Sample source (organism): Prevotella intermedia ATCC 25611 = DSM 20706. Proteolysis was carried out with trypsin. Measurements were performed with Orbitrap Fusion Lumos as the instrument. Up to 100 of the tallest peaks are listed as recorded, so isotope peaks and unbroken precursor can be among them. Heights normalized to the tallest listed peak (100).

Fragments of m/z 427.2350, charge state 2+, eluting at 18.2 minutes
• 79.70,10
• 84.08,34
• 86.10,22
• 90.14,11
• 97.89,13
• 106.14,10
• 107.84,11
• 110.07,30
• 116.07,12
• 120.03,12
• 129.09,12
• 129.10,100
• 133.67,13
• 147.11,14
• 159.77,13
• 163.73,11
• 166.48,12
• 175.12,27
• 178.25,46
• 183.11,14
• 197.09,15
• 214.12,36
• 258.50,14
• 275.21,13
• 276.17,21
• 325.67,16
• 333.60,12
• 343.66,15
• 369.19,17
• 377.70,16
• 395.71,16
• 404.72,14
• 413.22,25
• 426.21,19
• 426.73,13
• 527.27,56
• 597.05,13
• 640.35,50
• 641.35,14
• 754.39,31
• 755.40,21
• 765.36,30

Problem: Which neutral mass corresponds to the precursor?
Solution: M = (m/z − 1.00728) × 2 = 852.455 Da.

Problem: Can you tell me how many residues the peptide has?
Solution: Length: 7 residues.

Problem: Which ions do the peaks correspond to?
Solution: 175.12 -> y1 +R, 276.17 -> y2 +T, 413.22 -> y3 +H, 527.27 -> y4 +N, 640.35 -> y5 +L, 754.39 -> y6 +N, 377.70 -> y6 2+, 214.12 -> b2 +VN, 369.19 -> y6-NH3 2+, 197.09 -> b2-NH3, 86.10 -> imm. L/I, 110.07 -> imm. H, 641.35 -> y5 13C, 755.40 -> y6 13C

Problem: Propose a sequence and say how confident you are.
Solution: VNLNHTR (high, 99%)

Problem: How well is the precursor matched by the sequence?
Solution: Taking 427.2356 as the calculated m/z, the error equals -1.3 ppm.